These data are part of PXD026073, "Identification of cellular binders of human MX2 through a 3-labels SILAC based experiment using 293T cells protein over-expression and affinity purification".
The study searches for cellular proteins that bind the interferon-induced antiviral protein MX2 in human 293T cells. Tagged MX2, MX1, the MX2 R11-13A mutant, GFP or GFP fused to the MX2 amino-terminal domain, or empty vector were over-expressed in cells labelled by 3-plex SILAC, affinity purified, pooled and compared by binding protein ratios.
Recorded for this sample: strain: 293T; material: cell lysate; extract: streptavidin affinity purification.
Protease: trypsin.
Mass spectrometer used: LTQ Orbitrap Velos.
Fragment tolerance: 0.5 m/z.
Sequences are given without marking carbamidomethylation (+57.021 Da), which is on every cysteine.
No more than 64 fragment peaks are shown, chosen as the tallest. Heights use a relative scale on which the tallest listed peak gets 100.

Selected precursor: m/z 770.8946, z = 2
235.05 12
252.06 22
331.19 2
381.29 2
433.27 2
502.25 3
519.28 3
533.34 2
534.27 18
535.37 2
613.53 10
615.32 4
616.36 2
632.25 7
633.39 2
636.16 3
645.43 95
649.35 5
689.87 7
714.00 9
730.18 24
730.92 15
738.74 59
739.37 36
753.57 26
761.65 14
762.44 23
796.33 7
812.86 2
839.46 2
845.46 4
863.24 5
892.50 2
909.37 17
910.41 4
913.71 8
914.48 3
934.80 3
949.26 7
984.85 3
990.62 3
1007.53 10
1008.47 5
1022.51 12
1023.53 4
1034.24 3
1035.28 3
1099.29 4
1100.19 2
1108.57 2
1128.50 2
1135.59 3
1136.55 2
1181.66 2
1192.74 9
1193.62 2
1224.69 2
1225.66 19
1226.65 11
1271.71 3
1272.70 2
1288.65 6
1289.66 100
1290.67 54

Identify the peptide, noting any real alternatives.
NHPGLLLM[+15.9949]DTTFR[+10.0083]
Certainty: secure
Could also be: none in contention

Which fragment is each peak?
433.27 -> y3, 534.27 -> y4, 649.35 -> y5, 796.33 -> y6, 909.37 -> y7, 1022.51 -> y8, 1135.59 -> y9, 1192.74 -> y10, 1289.66 -> y11, 645.43 -> y11++, 714.00 -> y12++, 252.06 -> b2, 519.28 -> b5, 892.50 -> b8, 1007.53 -> b9, 1108.57 -> b10, 1271.71 -> y11-H2O, 235.05 -> b2-NH3, 331.19 -> b3-H2O, 502.25 -> b5-NH3, 615.32 -> b6-NH3, 1181.66 -> a11, 761.65 -> precursor-H2O++, 535.37 -> y4 iso1, 910.41 -> y7 iso1, 1008.47 -> b9 iso1, 1023.53 -> y8 iso1, 1136.55 -> y9 iso1, 1193.62 -> y10 iso1, 1290.67 -> y11 iso1

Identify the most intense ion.
At m/z 1289.66 the ion is y11, which denotes the last 11 residues (PGLLLMDTTFR), charge 1+.

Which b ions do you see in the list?
b2, b5, b8, b9 and b10.

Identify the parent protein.
Pyruvate carboxylase, mitochondrial (PC, P11498), residues 559 to 571.

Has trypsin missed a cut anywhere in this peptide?
None present.